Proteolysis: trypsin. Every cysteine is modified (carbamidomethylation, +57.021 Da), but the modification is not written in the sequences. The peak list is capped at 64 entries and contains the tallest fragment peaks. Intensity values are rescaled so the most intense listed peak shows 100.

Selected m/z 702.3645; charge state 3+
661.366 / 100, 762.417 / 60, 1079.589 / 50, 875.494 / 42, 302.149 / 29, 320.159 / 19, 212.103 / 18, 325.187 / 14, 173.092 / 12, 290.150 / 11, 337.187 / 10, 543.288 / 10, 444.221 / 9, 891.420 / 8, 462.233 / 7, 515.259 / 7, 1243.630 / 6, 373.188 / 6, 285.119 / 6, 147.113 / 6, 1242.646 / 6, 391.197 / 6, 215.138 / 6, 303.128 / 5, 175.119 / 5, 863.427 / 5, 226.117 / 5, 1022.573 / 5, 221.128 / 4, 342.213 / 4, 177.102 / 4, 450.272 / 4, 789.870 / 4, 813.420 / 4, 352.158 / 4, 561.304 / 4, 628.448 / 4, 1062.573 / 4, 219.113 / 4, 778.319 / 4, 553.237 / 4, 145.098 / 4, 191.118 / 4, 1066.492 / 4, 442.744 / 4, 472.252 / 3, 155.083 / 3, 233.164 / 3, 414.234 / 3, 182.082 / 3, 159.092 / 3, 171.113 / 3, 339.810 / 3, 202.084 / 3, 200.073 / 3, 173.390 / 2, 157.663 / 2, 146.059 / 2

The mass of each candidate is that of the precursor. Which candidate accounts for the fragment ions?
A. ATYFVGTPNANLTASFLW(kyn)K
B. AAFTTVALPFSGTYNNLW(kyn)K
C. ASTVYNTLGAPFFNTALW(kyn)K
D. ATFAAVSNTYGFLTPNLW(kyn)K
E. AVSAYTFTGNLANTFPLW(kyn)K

The answer is D.

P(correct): 0.90
Peak labels:
* 145.098 = a2
* 147.113 = y1
* 155.083 = b2-H2O
* 159.092 = immonium W
* 171.113 = AV internal
* 173.092 = b2
* 191.118 = FA-CO internal
* 212.103 = PN internal
* 215.138 = LT internal
* 219.113 = FA internal
* 285.119 = SNT-H2O internal
* 290.150 = FAA internal
* 302.149 = b3-H2O
* 303.128 = SNT internal
* 320.159 = b3
* 325.187 = PNL internal
* 337.187 = y2
* 373.188 = b4-H2O
* 391.197 = b4
* 444.221 = b5-H2O
* 450.272 = y3
* 462.233 = b5
* 515.259 = PNLW(kyn) internal
* 543.288 = b6-H2O
* 561.304 = b6
* 661.366 = y5
* 762.417 = y6
* 813.420 = y14-H2O^2
* 863.427 = b9
* 875.494 = y7
* 1022.573 = y8
* 1062.573 = y9-NH3
* 1066.492 = b11-NH3
* 1079.589 = y9
* 1242.646 = y10